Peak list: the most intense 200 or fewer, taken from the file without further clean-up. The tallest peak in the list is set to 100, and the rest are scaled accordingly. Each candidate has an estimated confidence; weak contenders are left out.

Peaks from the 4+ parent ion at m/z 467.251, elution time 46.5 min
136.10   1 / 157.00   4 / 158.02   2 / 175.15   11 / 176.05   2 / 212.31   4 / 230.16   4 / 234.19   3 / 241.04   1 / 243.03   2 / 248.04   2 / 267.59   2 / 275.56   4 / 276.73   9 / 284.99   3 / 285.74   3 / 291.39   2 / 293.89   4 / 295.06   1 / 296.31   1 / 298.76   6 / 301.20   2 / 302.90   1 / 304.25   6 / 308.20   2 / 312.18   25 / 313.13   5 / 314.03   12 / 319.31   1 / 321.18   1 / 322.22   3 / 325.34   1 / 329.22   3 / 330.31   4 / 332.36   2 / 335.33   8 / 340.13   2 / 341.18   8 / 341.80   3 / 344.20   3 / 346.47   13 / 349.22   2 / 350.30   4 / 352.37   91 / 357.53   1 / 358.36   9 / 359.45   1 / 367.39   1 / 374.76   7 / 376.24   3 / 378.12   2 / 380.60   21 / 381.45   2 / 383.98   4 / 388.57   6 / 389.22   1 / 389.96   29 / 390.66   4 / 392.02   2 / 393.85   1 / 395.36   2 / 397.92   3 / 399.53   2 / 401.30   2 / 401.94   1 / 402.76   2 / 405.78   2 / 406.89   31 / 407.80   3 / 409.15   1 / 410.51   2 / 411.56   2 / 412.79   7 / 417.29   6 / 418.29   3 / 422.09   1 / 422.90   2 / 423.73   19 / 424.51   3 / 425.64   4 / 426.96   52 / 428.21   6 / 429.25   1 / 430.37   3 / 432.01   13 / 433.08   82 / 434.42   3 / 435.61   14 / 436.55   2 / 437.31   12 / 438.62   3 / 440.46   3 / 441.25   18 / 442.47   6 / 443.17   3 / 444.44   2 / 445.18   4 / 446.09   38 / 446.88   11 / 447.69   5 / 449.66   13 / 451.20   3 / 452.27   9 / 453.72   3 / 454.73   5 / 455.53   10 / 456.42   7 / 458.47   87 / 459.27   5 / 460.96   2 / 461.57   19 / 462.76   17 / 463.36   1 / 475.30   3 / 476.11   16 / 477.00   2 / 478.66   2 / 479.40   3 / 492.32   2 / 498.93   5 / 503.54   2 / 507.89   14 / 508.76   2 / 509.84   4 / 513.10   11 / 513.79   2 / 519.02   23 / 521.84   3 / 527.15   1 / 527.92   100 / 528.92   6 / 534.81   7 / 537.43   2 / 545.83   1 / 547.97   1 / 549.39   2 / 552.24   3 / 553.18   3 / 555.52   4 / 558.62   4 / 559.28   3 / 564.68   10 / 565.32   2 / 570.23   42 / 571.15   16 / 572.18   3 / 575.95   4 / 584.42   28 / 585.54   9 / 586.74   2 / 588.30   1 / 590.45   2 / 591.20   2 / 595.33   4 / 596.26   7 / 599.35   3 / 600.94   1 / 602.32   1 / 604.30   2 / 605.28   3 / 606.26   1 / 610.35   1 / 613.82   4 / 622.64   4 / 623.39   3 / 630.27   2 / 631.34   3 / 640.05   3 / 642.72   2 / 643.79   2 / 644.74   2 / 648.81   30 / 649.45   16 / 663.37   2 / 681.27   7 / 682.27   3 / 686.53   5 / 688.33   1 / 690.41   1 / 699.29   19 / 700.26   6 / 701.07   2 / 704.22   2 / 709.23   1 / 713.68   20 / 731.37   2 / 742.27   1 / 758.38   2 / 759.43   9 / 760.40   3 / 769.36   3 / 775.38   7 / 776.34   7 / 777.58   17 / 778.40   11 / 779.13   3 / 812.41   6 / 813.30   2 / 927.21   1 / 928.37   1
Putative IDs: {"(tmt)-K(tmt)QHSDLEEEHR": "99%"}
PTMs: a TMT 6/10/11-plex tag on the N-terminus and a TMT 6/10/11-plex tag on K1 | Chemical formula: C73[13C]8H130N22[15N]2O26 | Monoisotopic mass: 1864.9797 Da | Matched intensity: 42% | Bond coverage: 8 of 10 | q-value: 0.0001 | Measured neutral mass: 1864.975 Da | Stretches of unproven order: K1-Q2, S4-D5
Ions assigned: 175.15 is y1 +R; 312.18 is y2 +H; 441.25 is y3 +E; 570.23 is y4 +E; 699.29 is y5 +E; 812.41 is y6 +L; 406.89 is y6²⁺; 507.89 is y8²⁺ +SD; 358.36 is b2²⁺ +(tmt)-K(tmt)Q; 426.96 is b3²⁺ +H; 527.92 is b5²⁺ +SD; 352.37 is b5³⁺; 584.42 is b6²⁺ +L; 648.81 is b7²⁺ +E; 433.08 is b7³⁺; 713.68 is b8²⁺ +E; 476.11 is b8³⁺; 519.02 is b5-H2O²⁺ or b9³⁺; 571.15 is y4 13C; 700.26 is y5 13C; 813.30 is y6 13C

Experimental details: Derived from Rattus norvegicus. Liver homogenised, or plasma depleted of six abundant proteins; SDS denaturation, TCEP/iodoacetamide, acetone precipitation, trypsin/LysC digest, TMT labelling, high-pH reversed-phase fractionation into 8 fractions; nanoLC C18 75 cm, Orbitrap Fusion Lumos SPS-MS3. Sample details: strain: Han Wistar (RjHan:WI); time: 12 weeks on diet; diet: CDAA and CSAA animals mixed in one TMT plex. Proteolysis: trypsin. Tandem mass spectra were obtained on Orbitrap Fusion Lumos by means of CID fragmentation. Low-resolution MS/MS; allow 0.5 m/z on fragment masses.